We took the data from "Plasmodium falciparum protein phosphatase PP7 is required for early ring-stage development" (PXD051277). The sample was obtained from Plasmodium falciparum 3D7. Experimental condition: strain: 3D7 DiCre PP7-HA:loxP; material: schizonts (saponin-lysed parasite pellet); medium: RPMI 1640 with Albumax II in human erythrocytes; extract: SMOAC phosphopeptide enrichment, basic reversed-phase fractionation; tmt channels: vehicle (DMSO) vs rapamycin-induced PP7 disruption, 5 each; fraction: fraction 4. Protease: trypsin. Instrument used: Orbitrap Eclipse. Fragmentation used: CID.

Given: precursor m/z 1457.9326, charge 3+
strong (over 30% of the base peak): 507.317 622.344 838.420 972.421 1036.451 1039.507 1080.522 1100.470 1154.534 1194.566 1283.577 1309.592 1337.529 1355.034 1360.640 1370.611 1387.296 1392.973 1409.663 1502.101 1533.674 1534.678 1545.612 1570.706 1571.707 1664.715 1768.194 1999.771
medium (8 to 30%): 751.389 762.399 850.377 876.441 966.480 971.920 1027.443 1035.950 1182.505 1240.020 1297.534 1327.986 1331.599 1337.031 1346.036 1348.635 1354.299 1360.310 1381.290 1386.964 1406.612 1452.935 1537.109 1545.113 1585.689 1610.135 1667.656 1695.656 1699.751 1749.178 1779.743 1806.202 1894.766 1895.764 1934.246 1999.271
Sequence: [TMT6plex]-FEQQNYDESYMDDDYEQNEEFNDNNQSEDMK[TMT6plex], probability 0.99
PTMs: a TMT 6/10/11-plex tag on the N-terminus and a TMT 6/10/11-plex tag on K31
Molecular formula: C177[13C]8H261N43[15N]2O74S2
Calculated monoisotopic mass: 4370.7694 Da
Precursor error: +1.5 ppm
Intensity explained: 57%
Bond coverage: 23 of 30
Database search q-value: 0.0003
Taxon: Plasmodium falciparum
Measured neutral mass: 4370.776 Da
Order taken from the database: F1-Q4, D14-Y15, N18-E19, F21-N22, M30-K31
Matched peaks: 1283.58 (b8), 1664.72 (b11), 1534.68 (b10 13C), 1533.67 (b10), 838.42 (y5), 1039.51 (b6), 1370.61 (b9), 1545.61 (y23++ 13C), 1309.59 (y9), 1194.57 (y8), 1571.71 (y11 13C), 1570.71 (y11), 622.34 (y3), 1036.45 (y15++ 13C), 1080.52 (y7), 1154.53 (b7), 972.42 (y14++ 13C), 1100.47 (y16++), 507.32 (y2), 1406.61 (y10-NH3), 1699.75 (y12), 1779.74 (b12), 876.44 (b5), 1895.76 (b13 13C), 1035.95 (y15++), 966.48 (y6), 850.38 (y12++), 751.39 (y4), 971.92 (y14++), 762.40 (b4), 1346.04 (y20-NH3++), 1894.77 (b13), 1545.11 (y23++), 1027.44 (y15-NH3++)